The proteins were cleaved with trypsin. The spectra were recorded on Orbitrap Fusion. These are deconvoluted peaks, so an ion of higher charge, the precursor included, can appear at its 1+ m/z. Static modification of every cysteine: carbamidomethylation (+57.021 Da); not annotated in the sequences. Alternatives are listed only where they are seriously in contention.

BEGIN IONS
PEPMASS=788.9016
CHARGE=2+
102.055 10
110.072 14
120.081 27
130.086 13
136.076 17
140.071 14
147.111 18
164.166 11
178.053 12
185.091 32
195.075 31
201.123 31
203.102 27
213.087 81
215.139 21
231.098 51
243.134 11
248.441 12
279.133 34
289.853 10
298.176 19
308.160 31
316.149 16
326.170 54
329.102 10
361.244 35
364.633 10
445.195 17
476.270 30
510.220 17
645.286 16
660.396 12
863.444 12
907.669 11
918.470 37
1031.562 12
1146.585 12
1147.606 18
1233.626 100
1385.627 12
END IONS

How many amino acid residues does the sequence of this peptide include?
A total of 14 residues.

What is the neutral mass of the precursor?
1575.789 Da = 2 × (m/z − 1.00728).

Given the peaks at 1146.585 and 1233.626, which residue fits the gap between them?
The gap equals 87.041 and corresponds to serine (S), which has a residue mass of 87.032.

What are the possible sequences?
ETISDLEEALDTLK (secure, 99%)

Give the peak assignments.
102.06 -> a1+; 130.09 -> y1-NH3+; 147.11 -> y1+; 201.12 -> int IS; 203.10 -> a2+; 213.09 -> b2-H2O+; 215.14 -> int TI; 231.10 -> b2+; 243.13 -> int LE; 316.15 -> int ISD; 326.17 -> b3-H2O+; 361.24 -> y3+; 445.20 -> int SDLE; 476.27 -> y4+; 660.40 -> y6+; 918.47 -> y8+; 1031.56 -> y9+; 1146.59 -> y10+; 1233.63 -> y11+

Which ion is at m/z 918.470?
At m/z 918.470 the ion is y8+, which denotes the last 8 residues (EEALDTLK), charge 1+.

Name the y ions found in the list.
y1, y3, y4, y6, y8, y9, y10 and y11.

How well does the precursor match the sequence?
The expected m/z is 788.9013, making the error +0.4 ppm.

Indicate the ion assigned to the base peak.
The peak at m/z 1233.626 belongs to y11+, i.e. the last 11 residues (SDLEEALDTLK), charge 1+.